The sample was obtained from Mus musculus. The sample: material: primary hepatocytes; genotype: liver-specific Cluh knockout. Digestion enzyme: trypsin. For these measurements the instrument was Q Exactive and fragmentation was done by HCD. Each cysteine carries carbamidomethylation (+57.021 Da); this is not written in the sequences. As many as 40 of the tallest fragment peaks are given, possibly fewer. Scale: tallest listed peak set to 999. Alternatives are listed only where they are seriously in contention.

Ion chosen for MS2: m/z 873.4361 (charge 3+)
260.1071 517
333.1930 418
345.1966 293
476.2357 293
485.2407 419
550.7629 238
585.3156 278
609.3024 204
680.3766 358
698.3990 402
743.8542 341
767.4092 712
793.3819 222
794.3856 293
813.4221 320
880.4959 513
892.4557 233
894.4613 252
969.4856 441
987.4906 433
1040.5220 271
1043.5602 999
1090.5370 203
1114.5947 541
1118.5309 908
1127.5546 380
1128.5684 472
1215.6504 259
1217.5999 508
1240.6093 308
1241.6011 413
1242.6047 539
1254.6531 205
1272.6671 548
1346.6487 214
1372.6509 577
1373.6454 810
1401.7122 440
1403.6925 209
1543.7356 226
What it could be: {"SGRGQVIDSSMVEGTAYLSSFLWK": 0.99}
Molecular formula: C116H180N30O37S
Calculated mass: 2617.2846 Da
Mass error: +0.7 ppm
Intensity explained: 61%
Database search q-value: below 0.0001
Taxon: Mus musculus
Observed mass: 2617.286 Da
Order taken from the database: S1-V6, S20-L22, W23-K24
Matched peaks:
333.1930  y2+
680.3766  y5+
767.4092  y6+
880.4959  y7+
1043.5602  y8+
1114.5947  y9+
1215.6504  y10+
1272.6671  y11+
1401.7122  y12+
585.3156  b6+
698.3990  b7+
813.4221  b8+
987.4906  b10+
1118.5309  b11+
1217.5999  b12+
609.3024  b12++
1346.6487  b13+
1254.6531  y11-H2O+
969.4856  b10-H2O+
485.2407  b10-H2O++
550.7629  b11-H2O++
743.8542  b15-H2O++
1090.5370  a11+